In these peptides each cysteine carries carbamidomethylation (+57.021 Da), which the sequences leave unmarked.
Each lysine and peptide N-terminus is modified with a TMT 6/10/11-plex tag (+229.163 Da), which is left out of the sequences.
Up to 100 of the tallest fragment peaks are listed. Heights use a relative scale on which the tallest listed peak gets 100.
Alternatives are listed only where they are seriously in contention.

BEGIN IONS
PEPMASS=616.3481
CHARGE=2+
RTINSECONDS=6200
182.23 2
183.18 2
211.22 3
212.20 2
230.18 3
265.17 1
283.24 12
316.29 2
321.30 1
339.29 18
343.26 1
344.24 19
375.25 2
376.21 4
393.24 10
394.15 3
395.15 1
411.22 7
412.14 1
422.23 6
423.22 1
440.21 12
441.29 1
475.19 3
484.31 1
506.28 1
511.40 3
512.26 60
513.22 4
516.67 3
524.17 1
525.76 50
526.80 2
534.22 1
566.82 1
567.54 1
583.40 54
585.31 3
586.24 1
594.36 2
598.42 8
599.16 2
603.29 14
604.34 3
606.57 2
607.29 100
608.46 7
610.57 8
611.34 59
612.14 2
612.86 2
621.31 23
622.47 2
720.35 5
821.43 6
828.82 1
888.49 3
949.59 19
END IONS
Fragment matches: 182.23 y1, 283.24 y2, 411.22 y3, 621.31 y5, 720.35 y6, 888.49 y8, 344.24 b1, 512.26 b3, 611.34 b4, 821.43 b6, 949.59 b7, 393.24 y3-H2O, 603.29 y5-H2O, 583.40 a4, 607.29 prec-H2O++, 412.14 y3 isotope, 513.22 b3 isotope, 622.47 y5 isotope
Proposed peptide: NPAVPLQTY (99%)
Modifications: only the fixed ones
Elemental formula: C54[13C]4H91N12[15N]O16
Mass error: +0.4 ppm
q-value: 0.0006
Protein match: Nodal modulator 3 (PAPYR_3891, A0ABQ8UQM5)
Organism: Paratrimastix pyriformis
Precursor neutral mass: 1230.682 Da

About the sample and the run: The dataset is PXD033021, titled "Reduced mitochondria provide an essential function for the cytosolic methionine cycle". The sample derives from Paratrimastix pyriformis. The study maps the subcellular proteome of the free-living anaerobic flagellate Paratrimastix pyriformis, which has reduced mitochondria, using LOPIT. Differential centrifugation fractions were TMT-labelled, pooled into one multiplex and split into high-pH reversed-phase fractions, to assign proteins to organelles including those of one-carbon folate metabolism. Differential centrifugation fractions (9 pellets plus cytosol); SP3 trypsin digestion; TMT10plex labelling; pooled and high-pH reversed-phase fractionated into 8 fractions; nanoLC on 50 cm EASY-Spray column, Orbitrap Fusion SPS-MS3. Sample conditions: material: cells; tmt channels: differential centrifugation subcellular fractions (LOPIT). Digest: trypsin. Mass spectrometer: Orbitrap Fusion. Fragmentation method: CID. MS2 resolution: low (0.5 m/z tolerance).